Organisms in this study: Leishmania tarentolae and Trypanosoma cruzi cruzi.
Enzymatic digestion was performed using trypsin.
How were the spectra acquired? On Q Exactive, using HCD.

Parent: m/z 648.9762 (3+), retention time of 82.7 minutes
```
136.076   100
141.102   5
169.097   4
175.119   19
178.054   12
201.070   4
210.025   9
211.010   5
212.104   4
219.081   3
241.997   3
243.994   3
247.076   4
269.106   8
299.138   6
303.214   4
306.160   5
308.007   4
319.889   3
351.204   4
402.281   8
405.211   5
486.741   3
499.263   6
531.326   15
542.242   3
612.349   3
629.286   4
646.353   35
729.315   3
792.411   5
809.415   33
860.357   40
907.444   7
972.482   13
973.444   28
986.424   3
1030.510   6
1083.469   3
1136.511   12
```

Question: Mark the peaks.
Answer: 136.076 (immonium Y) | 175.119 (y_1) | 219.081 (a_2) | 247.076 (b_2) | 303.214 (y_2) | 402.281 (y_3) | 405.211 (y_6^2+) | 486.741 (y_7^2+) | 531.326 (y_4) | 646.353 (y_5) | 792.411 (y_13^2+) | 809.415 (y_6) | 860.357 (b_8) | 907.444 (y_15^2+) | 972.482 (y_7) | 973.444 (b_9) | 1136.511 (b_10)

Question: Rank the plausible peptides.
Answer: MDDVRAGDIYYDEVKR
Chance of being right: 0.99

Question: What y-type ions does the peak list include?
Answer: y1, y2, y3, y4, y5, y6, y7, y13 and y15.

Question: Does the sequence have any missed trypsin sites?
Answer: It contains 2, located after R5 and K15.

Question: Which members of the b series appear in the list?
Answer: b2, b8, b9 and b10.

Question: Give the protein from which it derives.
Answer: Pentacotripeptide-repeat region of PRORP domain-containing protein (LtaPh_2904451, A0A640KL19, Leishmania tarentolae), residues 462 to 477.